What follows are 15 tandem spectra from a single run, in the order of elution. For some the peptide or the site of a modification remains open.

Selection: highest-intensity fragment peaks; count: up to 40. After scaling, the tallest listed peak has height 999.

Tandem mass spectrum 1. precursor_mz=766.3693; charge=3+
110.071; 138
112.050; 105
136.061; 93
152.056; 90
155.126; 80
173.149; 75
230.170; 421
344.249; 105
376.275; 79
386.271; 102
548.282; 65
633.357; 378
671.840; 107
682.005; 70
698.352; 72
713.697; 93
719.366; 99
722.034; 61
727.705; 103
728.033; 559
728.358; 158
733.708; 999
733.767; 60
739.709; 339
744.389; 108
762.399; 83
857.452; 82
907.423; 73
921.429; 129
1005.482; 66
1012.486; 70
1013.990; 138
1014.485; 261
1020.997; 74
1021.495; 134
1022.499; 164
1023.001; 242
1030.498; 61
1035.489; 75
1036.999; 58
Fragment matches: y1 +K(tmt) 376.28; y3 +PC(cam) 633.36; y4 +E 762.40; y9 2+ 671.84; b1 +(tmt)-R 386.27; y4-H2O 744.39; y13-H3PO4 2+ 907.42; b5-H3PO4 857.45; b7-H3PO4 2+ 548.28; b10-H3PO4 2+ 719.37; precursor-H3PO4 3+ 733.71; immonium H 110.07; whole tag 230.17
Possible identities:
1. (tmt)-RC(cam)LS(ph)ETHGEREPC(cam)K(tmt), probability 85%
2. (tmt)-RC(cam)LSET(ph)HGEREPC(cam)K(tmt), probability 5%
The site of the modification is ambiguous.
Explained intensity: 44%; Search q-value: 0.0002; Protein match: E3 SUMO-protein ligase CBX4 (CBX4, O00257); Order taken from the database: C2-E5, T6-R10, P12-C13

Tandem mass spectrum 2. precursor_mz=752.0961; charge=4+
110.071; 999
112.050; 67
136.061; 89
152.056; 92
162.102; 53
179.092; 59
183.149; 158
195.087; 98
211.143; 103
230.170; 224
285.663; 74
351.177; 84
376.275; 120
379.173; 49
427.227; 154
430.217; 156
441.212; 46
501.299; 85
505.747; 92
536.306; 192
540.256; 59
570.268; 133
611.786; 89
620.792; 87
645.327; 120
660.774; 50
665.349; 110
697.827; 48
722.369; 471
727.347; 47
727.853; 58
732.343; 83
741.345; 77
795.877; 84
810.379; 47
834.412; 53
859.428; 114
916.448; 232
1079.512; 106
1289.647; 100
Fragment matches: y1 +K(tmt) 376.28; y2 +C(cam) 536.31; y3 +E 665.35; y4 +G 722.37; y5 +H 859.43; y5 2+ 430.22; y6 +G 916.45; y7 +Y 1079.51; y7 2+ 540.26; y9 +PL 1289.65; y9 2+ 645.33; y13 2+ 834.41; b2 +(tmt)-RD 501.30; b3-H3PO4 2+ 285.66; b7-H3PO4 2+ 505.75; b8-H3PO4 2+ 570.27; b9-H3PO4 2+ 620.79; b9-H2O 2+ 660.77; b11-H3PO4 2+ 697.83; b12-H3PO4 2+ 741.35; int PL-CO 183.15; int GH 195.09; int PL 211.14; int PGSH 379.17; immonium H 110.07; whole tag 230.17
Possible identities:
1. (tmt)-RDS(ph)SSHEETPGSHPLYGHGEC(cam)K(tmt), probability 75%
2. (tmt)-RDSSS(ph)HEETPGSHPLYGHGEC(cam)K(tmt), probability 15%
3. (tmt)-RDSS(ph)SHEETPGSHPLYGHGEC(cam)K(tmt), probability 10%
The site of the modification is ambiguous.
Protein match: Forkhead box protein P4 (FOXP4, Q8IVH2)

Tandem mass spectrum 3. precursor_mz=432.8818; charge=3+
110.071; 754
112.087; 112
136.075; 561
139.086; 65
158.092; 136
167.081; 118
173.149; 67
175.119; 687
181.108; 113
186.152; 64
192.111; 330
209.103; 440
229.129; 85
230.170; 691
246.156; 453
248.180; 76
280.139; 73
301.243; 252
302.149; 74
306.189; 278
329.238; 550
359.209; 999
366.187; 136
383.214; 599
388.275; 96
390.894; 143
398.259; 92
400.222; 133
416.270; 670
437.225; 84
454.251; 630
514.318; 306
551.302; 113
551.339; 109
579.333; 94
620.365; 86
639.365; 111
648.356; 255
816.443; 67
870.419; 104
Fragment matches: y1 +R 175.12; y2 +A 246.16; y3 +H 383.21; y3 2+ 192.11; y4 +A 454.25; y5 +P 551.30; b1 +(tmt)-V 329.24; b2 +S 416.27; b3 +Y 579.33; y1-NH3 158.09; y2-NH3 229.13; y3-NH3 366.19; y4-NH3 437.23; y8-H3PO4 870.42; b2-H2O 398.26; b4-H3PO4 648.36; b6-H3PO4 816.44; a1 301.24; a2 388.28; a3 551.34; precursor-H3PO4 3+ 400.22; int AH-CO 181.11; int AH 209.10; int AHA 280.14; immonium H 110.07; immonium R-NH3 112.09; immonium Y 136.08; whole tag 230.17
Possible identities:
1. (tmt)-VSYS(ph)PAHAR, probability 99%
Explained intensity: 78%; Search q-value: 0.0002; Protein match: Endothelial transcription factor GATA-2 (GATA2, P23769); Order taken from the database: none

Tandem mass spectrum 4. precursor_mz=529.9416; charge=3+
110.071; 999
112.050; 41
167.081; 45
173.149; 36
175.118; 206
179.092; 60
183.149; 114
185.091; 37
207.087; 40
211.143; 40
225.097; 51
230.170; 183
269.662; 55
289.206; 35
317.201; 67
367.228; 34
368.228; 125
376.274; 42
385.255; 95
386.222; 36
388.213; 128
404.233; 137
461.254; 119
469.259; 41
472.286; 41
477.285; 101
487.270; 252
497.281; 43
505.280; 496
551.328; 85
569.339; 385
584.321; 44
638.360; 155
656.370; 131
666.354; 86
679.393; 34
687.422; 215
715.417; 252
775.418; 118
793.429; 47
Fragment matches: y1 +R 175.12; y3 +PI 385.26; y4 +S 472.29; y5 +P 569.34; b1 +(tmt)-S 317.20; b2 +S 404.23; b3 +T 505.28; b5 +PL 715.42; y3-NH3 368.23; y5-H2O 551.33; y6-H3PO4 638.36; y7-H3PO4 775.42; y7-H3PO4 2+ 388.21; b2-H2O 386.22; b3-H2O 487.27; b4-H2O 584.32; b7-H3PO4 2+ 461.25; a1 289.21; a3 477.29; a5 687.42; precursor-H3PO4 3+ 497.28; int PS-H2O 167.08; int PL-CO 183.15; int PS 185.09; int PL 211.14; immonium H 110.07; whole tag 230.17
Possible identities:
1. (tmt)-SSTPLHS(ph)PSPIR, probability 99%
Explained intensity: 87%; Protein match: BAG family molecular chaperone regulator 3 (BAG3, O95817); Order taken from the database: P4-L5, H6-S7, P10-I11

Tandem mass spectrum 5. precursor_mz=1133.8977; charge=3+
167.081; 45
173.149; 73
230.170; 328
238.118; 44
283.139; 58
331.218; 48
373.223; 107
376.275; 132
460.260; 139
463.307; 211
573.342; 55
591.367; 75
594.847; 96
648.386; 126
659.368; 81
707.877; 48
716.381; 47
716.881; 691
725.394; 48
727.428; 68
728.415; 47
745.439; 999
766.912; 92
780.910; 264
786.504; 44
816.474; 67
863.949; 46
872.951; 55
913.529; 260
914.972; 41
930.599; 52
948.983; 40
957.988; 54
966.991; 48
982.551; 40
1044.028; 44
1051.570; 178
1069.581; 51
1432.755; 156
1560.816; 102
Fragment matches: y1 +K(tmt) 376.28; y2 +S 463.31; y3 +Q 591.37; y4 +G 648.39; y5 +P 745.44; y5 2+ 373.22; y6 +A 816.47; y7 +P 913.53; b1 +(tmt)-T 331.22; b2 +E 460.26; b3 +I 573.34; b4 +K(tmt) 930.60; b6 2+ +EE 594.85; b7 2+ +E 659.37; b8 +D 1432.76; b8 2+ 716.88; b9 +Q 1560.82; b9 2+ 780.91; b11 2+ +PS 872.95; b13 2+ +TS 966.99; y5-H2O 727.43; y5-NH3 728.42; y8-H3PO4 982.55; y9-H3PO4 1069.58; b8-H2O 2+ 707.88; b11-H2O 2+ 863.95; b13-H2O 2+ 957.99; b15-H2O 2+ 1044.03; int PGQ 283.14; whole tag 230.17
Possible identities:
1. (tmt)-TEIK(tmt)EEEDQPSTSATQSS(ph)PAPGQSK(tmt), probability 85%
Explained intensity: 87%; Protein match: Histone acetyltransferase p300 (EP300, Q09472); Order taken from the database: P10-S11, T12-S13, A14-S18

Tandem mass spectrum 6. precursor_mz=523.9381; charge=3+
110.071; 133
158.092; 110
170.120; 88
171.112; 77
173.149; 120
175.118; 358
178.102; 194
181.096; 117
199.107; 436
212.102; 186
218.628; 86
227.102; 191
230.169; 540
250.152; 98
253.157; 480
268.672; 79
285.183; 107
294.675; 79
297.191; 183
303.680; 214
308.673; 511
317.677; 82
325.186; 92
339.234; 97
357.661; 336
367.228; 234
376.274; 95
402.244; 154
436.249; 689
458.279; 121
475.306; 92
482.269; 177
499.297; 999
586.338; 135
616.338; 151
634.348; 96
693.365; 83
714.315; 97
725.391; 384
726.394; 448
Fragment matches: y1 +R 175.12; y4 +GGL 402.24; y5 +P 499.30; y5 2+ 250.15; y7 +PE 725.39; b1 +(tmt)-H 367.23; y1-NH3 158.09; y5-NH3 482.27; b2-H3PO4 436.25; b2-H3PO4 2+ 218.63; b4-H3PO4 634.35; b4-H2O 714.32; b4-H3PO4 2+ 317.68; b4-H2O 2+ 357.66; a1 339.23; int GL 171.11; int PT-H2O 181.10; int PT 199.11; int PGG 212.10; int PE 227.10; int PGGL 325.19; immonium H 110.07; whole tag 230.17
Possible identities:
1. (tmt)-HS(ph)PTLPEPGGLR, probability 99%
Explained intensity: 64%; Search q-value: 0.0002; Protein match: RNA-binding protein MEX3D (MEX3D, Q86XN8); Order taken from the database: S2-L5, P6-E7, G9-L11

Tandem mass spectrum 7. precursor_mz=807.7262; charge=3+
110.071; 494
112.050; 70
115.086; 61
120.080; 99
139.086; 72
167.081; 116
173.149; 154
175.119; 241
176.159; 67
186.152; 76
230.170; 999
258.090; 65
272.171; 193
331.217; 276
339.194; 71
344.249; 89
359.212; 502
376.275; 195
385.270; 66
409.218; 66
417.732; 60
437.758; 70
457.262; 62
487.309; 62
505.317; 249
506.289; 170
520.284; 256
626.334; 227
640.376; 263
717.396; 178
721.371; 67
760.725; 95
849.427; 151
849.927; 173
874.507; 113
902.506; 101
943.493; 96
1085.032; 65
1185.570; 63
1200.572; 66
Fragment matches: y1 +K(tmt) 376.28; y2 +E 505.32; y4 +PD 717.40; y6 +PE 943.49; y8 +PC(cam) 1200.57; y12 2+ 849.43; b1 +(tmt)-E 359.21; y2-H2O 487.31; b4-H3PO4 626.33; a1 331.22; immonium F 120.08; whole tag 230.17; y12 2+ 13C 849.93
Possible identities:
1. (tmt)-EPTS(ph)PPFRPC(cam)PEPDEK(tmt), probability 80%
2. (tmt)-EPT(ph)SPPFRPC(cam)PEPDEK(tmt), probability 10%
The site of the modification is ambiguous.
Protein match: Semaphorin-4C (SEMA4C, Q9C0C4)

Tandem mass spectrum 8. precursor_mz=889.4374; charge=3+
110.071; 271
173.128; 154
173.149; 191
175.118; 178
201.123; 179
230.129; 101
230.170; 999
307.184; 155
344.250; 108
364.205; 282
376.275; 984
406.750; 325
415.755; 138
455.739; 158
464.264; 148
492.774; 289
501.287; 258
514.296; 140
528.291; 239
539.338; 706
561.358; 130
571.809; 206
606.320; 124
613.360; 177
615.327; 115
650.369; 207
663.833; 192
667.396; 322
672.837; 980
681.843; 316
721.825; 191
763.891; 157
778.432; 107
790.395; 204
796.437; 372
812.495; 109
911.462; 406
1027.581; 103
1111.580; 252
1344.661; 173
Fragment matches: y1 +K(tmt) 376.28; y2 +Y 539.34; y3 +Q 667.40; y4 +E 796.44; y5 +D 911.46; y7 +SL 1111.58; b12 2+ 721.83; y3-NH3 650.37; y4-H2O 778.43; b4-H3PO4 613.36; b4-H3PO4 2+ 307.18; b5-H3PO4 2+ 364.21; b7-H3PO4 2+ 464.26; b8-H3PO4 2+ 492.77; b9-H3PO4 2+ 528.29; b10-H3PO4 2+ 571.81; b11-H3PO4 2+ 615.33; b12-H3PO4 1344.66; b12-H3PO4 2+ 672.84; int IS-CO 173.13; int IS 201.12; whole tag 230.17
Possible identities:
1. (tmt)-RTGS(ph)NISGASSDISLDEQYK(tmt), probability 80%
2. (tmt)-RT(ph)GSNISGASSDISLDEQYK(tmt), probability 15%
The site of the modification is ambiguous.
Protein match: Oxysterol-binding protein 1 (OSBP, P22059)

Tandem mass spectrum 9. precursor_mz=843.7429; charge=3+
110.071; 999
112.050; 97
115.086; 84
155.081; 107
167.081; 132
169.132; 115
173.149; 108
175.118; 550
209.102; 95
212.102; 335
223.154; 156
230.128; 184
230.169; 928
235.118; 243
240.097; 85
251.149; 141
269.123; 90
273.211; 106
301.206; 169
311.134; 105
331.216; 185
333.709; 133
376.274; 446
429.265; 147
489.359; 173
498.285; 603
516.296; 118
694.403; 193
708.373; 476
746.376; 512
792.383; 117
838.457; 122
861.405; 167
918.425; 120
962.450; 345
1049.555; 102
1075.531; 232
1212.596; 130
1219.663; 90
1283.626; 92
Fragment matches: y1 +R 175.12; y7 746.38; y8 +D 861.41; y9 +T 962.45; y10 +L 1075.53; y11 +H 1212.60; y12 +A 1283.63; b1 +(tmt)-A 301.21; b2 +Q 429.27; b5 +S(ph)PV 792.38; b3-H3PO4 498.29; b5-H3PO4 694.40; b7-H3PO4 838.46; b7-H2O 918.43; b9-H3PO4 1049.56; b11-H3PO4 1219.66; a1 273.21; int GP 155.08; int AH 209.10; int PN 212.10; int HL-CO 223.15; int HL 251.15; int GPN 269.12; immonium H 110.07; whole tag 230.17
Possible identities:
1. (tmt)-AQS(ph)PVSGPNVAHLTDGATLNDR, probability 90%
Explained intensity: 71%; Protein match: Intermembrane lipid transfer protein VPS13D (VPS13D, Q5THJ4); Order taken from the database: S3-V5, S6-V10, G16-D21

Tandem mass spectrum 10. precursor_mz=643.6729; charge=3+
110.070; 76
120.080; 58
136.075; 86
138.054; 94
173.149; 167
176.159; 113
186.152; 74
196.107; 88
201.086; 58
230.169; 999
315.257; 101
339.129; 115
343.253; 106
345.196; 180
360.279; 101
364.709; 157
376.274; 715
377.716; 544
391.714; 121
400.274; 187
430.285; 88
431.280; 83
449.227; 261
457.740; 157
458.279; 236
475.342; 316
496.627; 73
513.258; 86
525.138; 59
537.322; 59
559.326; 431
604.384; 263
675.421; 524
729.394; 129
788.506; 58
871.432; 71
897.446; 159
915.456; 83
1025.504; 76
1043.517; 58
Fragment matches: y1 +K(tmt) 376.27; y2 +V 475.34; y3 +E 604.38; y4 +A 675.42; y5 +I 788.51; b1 +(tmt)-D 345.20; b2 +I 458.28; b3 +T 559.33; b5-H3PO4 729.39; b7-H3PO4 915.46; b8-H3PO4 1043.52; a2 430.29; int AE 201.09; whole tag 230.17
Possible identities:
1. (tmt)-DITTS(ph)ADQIAEVK(tmt), probability 60%
2. (tmt)-DITT(ph)SADQIAEVK(tmt), probability 40%
The site of the modification is ambiguous.
Protein match: Protein phosphatase Slingshot homolog 2 (SSH2, Q76I76)

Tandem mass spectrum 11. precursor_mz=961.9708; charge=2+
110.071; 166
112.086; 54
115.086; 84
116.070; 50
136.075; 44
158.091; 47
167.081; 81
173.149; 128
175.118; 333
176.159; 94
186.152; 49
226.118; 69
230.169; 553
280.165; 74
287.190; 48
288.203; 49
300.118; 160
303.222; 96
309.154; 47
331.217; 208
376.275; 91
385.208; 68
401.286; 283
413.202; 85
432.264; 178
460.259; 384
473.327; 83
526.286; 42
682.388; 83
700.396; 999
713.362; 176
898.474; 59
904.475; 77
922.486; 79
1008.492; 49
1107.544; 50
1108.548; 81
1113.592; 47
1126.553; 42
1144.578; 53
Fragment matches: y1 +R 175.12; y2 +I 288.20; y3 +I 401.29; y6 +PSD 700.40; b1 +(tmt)-T 331.22; b2 +E 460.26; y1-NH3 158.09; y6-H2O 682.39; b5-H3PO4 713.36; a1 303.22; a2 432.26; int SDP 300.12; int PLSD 413.20; int PSDII 526.29; immonium R-NH3 112.09; whole tag 230.17
Possible identities:
1. (tmt)-TEPSS(ph)PLSDPSDIIR, probability 65%
2. (tmt)-TEPS(ph)SPLSDPSDIIR, probability 25%
3. (tmt)-TEPSSPLS(ph)DPSDIIR, probability 5%
The site of the modification is ambiguous.
Protein match: Zinc finger and BTB domain-containing protein 21 (ZBTB21, Q9ULJ3)

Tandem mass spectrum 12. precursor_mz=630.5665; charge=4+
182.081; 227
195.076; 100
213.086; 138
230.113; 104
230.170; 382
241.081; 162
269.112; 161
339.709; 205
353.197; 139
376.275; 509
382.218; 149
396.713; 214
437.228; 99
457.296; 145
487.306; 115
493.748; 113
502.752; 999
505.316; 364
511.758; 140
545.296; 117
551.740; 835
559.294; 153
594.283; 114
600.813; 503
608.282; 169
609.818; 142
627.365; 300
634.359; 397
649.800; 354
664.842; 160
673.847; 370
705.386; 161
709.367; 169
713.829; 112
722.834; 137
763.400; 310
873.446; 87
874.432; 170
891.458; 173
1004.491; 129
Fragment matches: y1 +K(tmt) 376.28; y2 +E 505.32; y3 +E 634.36; y4 +E 763.40; y5 +Q 891.46; b7 2+ 551.74; b8 2+ +I 608.28; b10 2+ +TQ 722.83; y2-H2O 487.31; y5-H2O 873.45; y5-NH3 874.43; y5-H2O 2+ 437.23; b4-H3PO4 705.39; b4-H3PO4 2+ 353.20; b5-H3PO4 2+ 396.71; b7-H3PO4 1004.49; b7-H3PO4 2+ 502.75; b8-H3PO4 2+ 559.29; b9-H3PO4 2+ 609.82; b9-H2O 2+ 649.80; b10-H3PO4 2+ 673.85; b10-H2O 2+ 713.83; b11-H3PO4 2+ 709.37; int PD 213.09; int TQ 230.11; whole tag 230.17
Possible identities:
1. (tmt)-RSYS(ph)SPDITQAIQEEEK(tmt), probability 55%
2. (tmt)-RSYSS(ph)PDITQAIQEEEK(tmt), probability 20%
3. (tmt)-RS(ph)YSSPDITQAIQEEEK(tmt), probability 20%
The site of the modification is ambiguous.
Protein match: Ubiquitin carboxyl-terminal hydrolase 8 (USP8, P40818)

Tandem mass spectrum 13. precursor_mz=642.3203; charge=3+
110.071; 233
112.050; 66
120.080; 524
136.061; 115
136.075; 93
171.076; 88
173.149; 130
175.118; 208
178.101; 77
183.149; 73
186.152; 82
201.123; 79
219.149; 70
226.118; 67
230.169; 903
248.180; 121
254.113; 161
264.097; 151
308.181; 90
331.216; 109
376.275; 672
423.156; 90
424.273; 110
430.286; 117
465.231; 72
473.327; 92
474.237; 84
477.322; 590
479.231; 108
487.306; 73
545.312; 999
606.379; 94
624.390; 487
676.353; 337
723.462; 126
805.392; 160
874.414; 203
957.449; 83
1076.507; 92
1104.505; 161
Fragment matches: y1 +K(tmt) 376.28; y2 +T 477.32; y3 +F 624.39; y4 +V 723.46; b1 +(tmt)-T 331.22; b2 +V 430.29; b3 +D 545.31; b4 +M 676.35; b5 +E 805.39; y3-H2O 606.38; b6-H3PO4 874.41; b8-H3PO4 1104.51; immonium F 120.08; whole tag 230.17
Possible identities:
1. (tmt)-TVDMES(ph)TEVFTK(tmt), probability 80%
2. (tmt)-TVDMEST(ph)EVFTK(tmt), probability 20%
The site of the modification is ambiguous.
Protein match: Alpha-S2-casein (CSN1S2, P02663)

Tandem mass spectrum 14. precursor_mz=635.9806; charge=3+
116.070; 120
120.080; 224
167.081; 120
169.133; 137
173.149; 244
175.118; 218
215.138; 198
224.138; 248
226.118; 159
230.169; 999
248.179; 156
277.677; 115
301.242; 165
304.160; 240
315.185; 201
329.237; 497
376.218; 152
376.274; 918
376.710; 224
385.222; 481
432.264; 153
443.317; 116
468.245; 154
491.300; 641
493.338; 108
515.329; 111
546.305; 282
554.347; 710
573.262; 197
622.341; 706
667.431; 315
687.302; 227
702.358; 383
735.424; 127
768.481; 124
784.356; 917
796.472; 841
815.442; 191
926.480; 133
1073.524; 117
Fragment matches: y1 +K(tmt) 376.27; y2 +D 491.30; y3 +M 622.34; y4 +I 735.42; b2 +(tmt)-TT 432.26; b3 +N 546.31; b5-H3PO4 702.36; b6-H3PO4 815.44; b8-H3PO4 1073.52; whole tag 230.17
Possible identities:
1. (tmt)-TTNS(ph)SLEEIMDK(tmt), probability 65%
2. (tmt)-TTNSS(ph)LEEIMDK(tmt), probability 35%
The site of the modification is ambiguous.
Protein match: Intermembrane lipid transfer protein VPS13C (VPS13C, Q709C8)

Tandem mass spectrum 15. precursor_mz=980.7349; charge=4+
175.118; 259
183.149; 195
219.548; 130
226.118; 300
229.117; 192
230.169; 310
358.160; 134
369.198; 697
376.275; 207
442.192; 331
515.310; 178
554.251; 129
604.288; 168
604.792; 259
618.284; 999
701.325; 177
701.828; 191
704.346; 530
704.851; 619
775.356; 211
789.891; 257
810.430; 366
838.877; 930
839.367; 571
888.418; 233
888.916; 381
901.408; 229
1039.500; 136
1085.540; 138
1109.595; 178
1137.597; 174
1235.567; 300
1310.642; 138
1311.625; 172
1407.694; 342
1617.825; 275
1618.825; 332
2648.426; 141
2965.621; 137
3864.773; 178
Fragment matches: y1 +R 175.12; y3 +GH 369.20; y8 901.41; y10 +AL 1085.54; y12 +PQ 1310.64; y13 +P 1407.69; y13 2+ 704.35; y15 +PL 1617.83; b2 +(tmt)-ER 515.31; b8 1235.57; b8 2+ 618.28; b12 2+ 838.88; b13 2+ +V 888.42; b5-H3PO4 810.43; b8-H3PO4 1137.60; b10-H2O 2+ 701.33; b12-H3PO4 2+ 789.89; int PQ 226.12; int VE 229.12; int VEE 358.16; int PSEQ 442.19; whole tag 230.17; b10-H2O 2+ 13C 701.83; y13 2+ 13C 704.85; b13 2+ 13C 888.92; y15 13C 1618.83
Possible identities:
1. (tmt)-ERPES(ph)PMVPSEQVVEEAVPLPPQALTTSQDGHR, probability 90%
Explained intensity: 76%; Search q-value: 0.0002; Protein match: FK506-binding protein 15 (FKBP15, Q5T1M5); Order taken from the database: E1-R2, P3-V8, P9-Q12, V14-V18, P19-L20, P22-Q23, A24-L25, T26-D30, G31-H32

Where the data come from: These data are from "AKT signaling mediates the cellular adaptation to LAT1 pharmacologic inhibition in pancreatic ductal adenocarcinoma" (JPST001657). Sample origin: Homo sapiens. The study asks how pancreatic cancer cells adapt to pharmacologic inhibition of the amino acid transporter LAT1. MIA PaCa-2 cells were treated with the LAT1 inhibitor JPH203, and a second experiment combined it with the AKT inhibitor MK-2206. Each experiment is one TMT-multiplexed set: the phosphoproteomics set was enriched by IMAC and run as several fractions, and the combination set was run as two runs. Digest: trypsin. What were the spectra measured on? Q Exactive.